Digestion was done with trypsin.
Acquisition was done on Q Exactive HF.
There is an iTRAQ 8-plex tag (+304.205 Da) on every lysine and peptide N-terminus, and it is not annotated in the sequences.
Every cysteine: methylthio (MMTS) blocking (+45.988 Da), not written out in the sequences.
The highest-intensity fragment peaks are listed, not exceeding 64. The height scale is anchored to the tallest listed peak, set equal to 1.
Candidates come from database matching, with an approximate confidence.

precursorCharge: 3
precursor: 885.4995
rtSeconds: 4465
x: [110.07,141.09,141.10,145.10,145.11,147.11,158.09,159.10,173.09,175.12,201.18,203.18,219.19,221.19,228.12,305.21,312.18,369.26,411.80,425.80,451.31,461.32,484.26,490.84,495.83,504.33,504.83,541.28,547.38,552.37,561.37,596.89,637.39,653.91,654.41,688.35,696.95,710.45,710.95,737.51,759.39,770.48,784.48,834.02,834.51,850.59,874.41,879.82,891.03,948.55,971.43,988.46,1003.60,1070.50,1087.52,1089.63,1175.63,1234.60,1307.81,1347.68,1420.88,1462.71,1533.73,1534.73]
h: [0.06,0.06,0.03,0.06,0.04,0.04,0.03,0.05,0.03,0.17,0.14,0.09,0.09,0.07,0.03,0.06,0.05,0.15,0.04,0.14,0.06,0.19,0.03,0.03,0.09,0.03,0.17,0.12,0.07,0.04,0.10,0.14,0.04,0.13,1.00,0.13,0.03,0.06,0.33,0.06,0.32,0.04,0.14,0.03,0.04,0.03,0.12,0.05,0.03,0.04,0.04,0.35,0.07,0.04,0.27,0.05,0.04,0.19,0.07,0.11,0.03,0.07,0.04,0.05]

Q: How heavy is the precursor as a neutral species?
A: With 1.00728 as the proton mass, (m/z − 1.00728) × 3 = 2653.477 Da.

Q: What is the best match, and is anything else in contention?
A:
1) KLASLADLFVNDAFGTAHR (high)

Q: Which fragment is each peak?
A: H immonium (110.07), y1-NH3+ (158.09), TA internal (173.09), y1+ (175.12), tag ion (305.21), y2+ (312.18), b1++ (369.26), b2++ (425.80), b3++ (461.32), y4+ (484.26), b4-H2O++ (495.83), b4++ (504.83), y5+ (541.28), b5-H2O++ (552.37), b5++ (561.37), b6++ (596.89), b7++ (654.41), y6+ (688.35), b8++ (710.95), b1+ (737.51), y7+ (759.39), b9++ (784.48), b10++ (834.02), b10++ isotope (834.51), b2+ (850.59), y8+ (874.41), parent-NH3+++ (879.82), b11++ (891.03), b12++ (948.55), y9-NH3+ (971.43), y9+ (988.46), y10-NH3+ (1070.50), y10+ (1087.52), y11+ (1234.60), b7+ (1307.81), y12+ (1347.68), b8+ (1420.88), y13+ (1462.71), y14+ (1533.73), y14+ isotope (1534.73)

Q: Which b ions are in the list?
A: b1, b2, b3, b4, b5, b6, b7, b8, b9, b10, b11 and b12.